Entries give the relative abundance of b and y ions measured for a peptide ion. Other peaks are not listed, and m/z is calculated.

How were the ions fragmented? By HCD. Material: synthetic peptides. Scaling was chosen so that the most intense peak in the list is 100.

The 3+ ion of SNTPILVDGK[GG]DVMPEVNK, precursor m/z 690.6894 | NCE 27
{147.113, 10} [y1]
{202.082, 58} [b2]
{261.156, 20} [y2]
{293.663, 3} [y5^2]
{303.130, 30} [b3]
{360.224, 9} [y3]
{489.267, 4} [y4]
{586.320, 86} [y5]
{615.811, 6} [y10^2]
{626.351, 4} [b6]
{673.324, 16} [y11^2]
{717.360, 41} [y6]
{722.859, 14} [y12^2]
{779.401, 27} [y13^2]
{816.428, 18} [y7]
{835.943, 9} [y14^2]
{884.469, 100} [y15^2]
{897.468, 4} [b9]
{931.455, 26} [y8]
{934.993, 29} [y16^2]
{1230.615, 7} [y10]
{1345.642, 11} [y11]
{1444.710, 5} [y12]
{1557.794, 3} [y13]

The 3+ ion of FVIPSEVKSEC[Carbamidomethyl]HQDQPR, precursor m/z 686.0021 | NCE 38
{175.119, 16} [y1]
{247.144, 100} [b2]
{272.172, 27} [y2]
{360.228, 1} [b3]
{390.691, 4} [y6^2]
{400.230, 63} [y3]
{470.706, 4} [y7^2]
{515.257, 17} [y4]
{535.228, 2} [y8^2]
{578.744, 12} [y9^2]
{642.791, 28} [y10^2]
{643.316, 35} [y5]
{692.325, 17} [y11^2]
{756.847, 9} [y12^2]
{780.375, 25} [y6]
{800.363, 26} [y13^2]
{848.889, 37} [y14^2]
{905.431, 4} [y15^2]
{940.405, 27} [y7]
{1069.448, 21} [y8]
{1156.480, 63} [y9]
{1284.575, 28} [y10]
{1383.643, 5} [y11]

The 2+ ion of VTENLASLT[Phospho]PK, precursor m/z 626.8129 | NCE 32
{147.113, 20} [y1]
{201.123, 44} [b2]
{244.166, 53} [y2]
{425.180, 17} [y3]
{444.209, 10} [b4]
{462.234, 3} [y8^2]
{538.264, 10} [y4]
{557.293, 10} [b5]
{625.296, 62} [y5]
{696.333, 100} [y6]
{809.417, 32} [y7]
{923.460, 52} [y8]
{1052.502, 27} [y9]
{1153.550, 24} [y10]

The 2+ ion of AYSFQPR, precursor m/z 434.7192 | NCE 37
{175.119, 10} [y1]
{235.108, 16} [b2]
{272.172, 30} [y2]
{322.140, 2} [b3]
{400.230, 11} [y3]
{547.299, 20} [y4]
{634.331, 100} [y5]
{797.394, 5} [y6]

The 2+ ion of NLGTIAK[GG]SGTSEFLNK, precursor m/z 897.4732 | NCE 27
{147.113, 7} [y1]
{228.134, 33} [b2]
{261.156, 39} [y2]
{285.156, 13} [b3]
{374.240, 16} [y3]
{386.203, 40} [b4]
{499.287, 7} [b5]
{521.308, 22} [y4]
{570.325, 9} [b6]
{612.815, 8} [y10^2]
{648.333, 7} [y11^2]
{704.875, 11} [y12^2]
{737.383, 15} [y6]
{755.399, 15} [y13^2]
{783.910, 60} [y14^2]
{812.462, 31} [b7]
{838.430, 8} [y7]
{840.452, 50} [y15^2]
{895.452, 49} [y8]
{899.495, 13} [b8]
{982.484, 100} [y9]
{1224.622, 64} [y10]
{1295.659, 97} [y11]
{1408.743, 31} [y12]
{1420.707, 6} [b13]
{1533.791, 9} [b14]
{1566.812, 16} [y14]

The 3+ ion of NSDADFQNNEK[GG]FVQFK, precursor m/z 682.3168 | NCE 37
{147.113, 50} [y1]
{202.082, 56} [b2]
{261.158, 4} [y4^2]
{294.181, 100} [y2]
{317.109, 21} [b3]
{388.146, 2} [b4]
{422.240, 68} [y3]
{455.761, 3} [y6^2]
{503.173, 6} [b5]
{520.282, 2} [y7^2]
{521.308, 65} [y4]
{577.304, 3} [y8^2]
{668.377, 80} [y5]
{698.354, 4} [y10^2]
{910.515, 31} [y6]
{1039.557, 13} [y7]
{1153.600, 12} [y8]
{1267.643, 18} [y9]
{1395.702, 4} [y10]

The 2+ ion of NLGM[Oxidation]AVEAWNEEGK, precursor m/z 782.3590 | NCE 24
{147.113, 3} [y1]
{204.134, 20} [y2]
{228.134, 55} [b2]
{285.156, 24} [b3]
{333.177, 14} [y3]
{432.191, 35} [b4]
{462.219, 11} [y4]
{503.228, 26} [b5]
{576.262, 34} [y5]
{602.297, 29} [b6]
{640.285, 7} [y11^2]
{668.796, 28} [y12^2]
{725.338, 15} [y13^2]
{731.339, 10} [b7]
{762.342, 39} [y6]
{802.376, 6} [b8]
{833.379, 49} [y7]
{962.421, 100} [y8]
{988.456, 5} [b9]
{1061.490, 47} [y9]
{1102.499, 2} [b10]
{1132.527, 54} [y10]
{1231.541, 2} [b11]
{1279.562, 14} [y11]
{1336.584, 59} [y12]
{1360.584, 3} [b12]

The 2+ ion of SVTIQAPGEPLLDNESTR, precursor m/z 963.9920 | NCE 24
{175.119, 1} [y1]
{187.108, 2} [b2]
{288.155, 9} [b3]
{363.199, 3} [y3]
{401.239, 5} [b4]
{529.298, 7} [b5]
{600.335, 19} [b6]
{606.284, 4} [y5]
{664.328, 11} [y12^2]
{699.847, 10} [y13^2]
{721.311, 5} [y6]
{763.876, 6} [y14^2]
{820.418, 3} [y15^2]
{834.395, 3} [y7]
{870.942, 3} [y16^2]
{883.452, 6} [b9]
{1044.532, 26} [y9]
{1173.575, 2} [y10]
{1230.596, 4} [y11]
{1327.649, 100} [y12]
{1398.686, 28} [y13]
{1526.745, 11} [y14]

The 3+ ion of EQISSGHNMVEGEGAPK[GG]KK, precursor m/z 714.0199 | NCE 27
{147.113, 2} [y1]
{258.108, 36} [b2]
{275.208, 2} [y2]
{307.703, 7} [y4^2]
{343.221, 1} [y5^2]
{371.193, 8} [b3]
{371.732, 10} [y6^2]
{436.253, 3} [y7^2]
{458.225, 1} [b4]
{464.764, 10} [y8^2]
{492.714, 2} [b9^2]
{529.285, 9} [y9^2]
{578.820, 3} [y10^2]
{614.398, 29} [y4]
{644.340, 1} [y11^2]
{685.436, 3} [y5]
{701.361, 6} [y12^2]
{728.312, 3} [b14^2]
{742.457, 18} [y6]
{769.891, 8} [y13^2]
{798.402, 20} [y14^2]
{841.918, 22} [y15^2]
{871.500, 4} [y7]
{885.434, 100} [y16^2]
{928.521, 20} [y8]
{941.976, 73} [y17^2]
{984.420, 3} [b9]
{997.473, 3} [b18^2]
{1057.564, 18} [y9]
{1083.489, 4} [b10]
{1156.632, 3} [y10]
{1212.531, 2} [b11]
{1269.553, 2} [b12]
{1401.715, 1} [y12]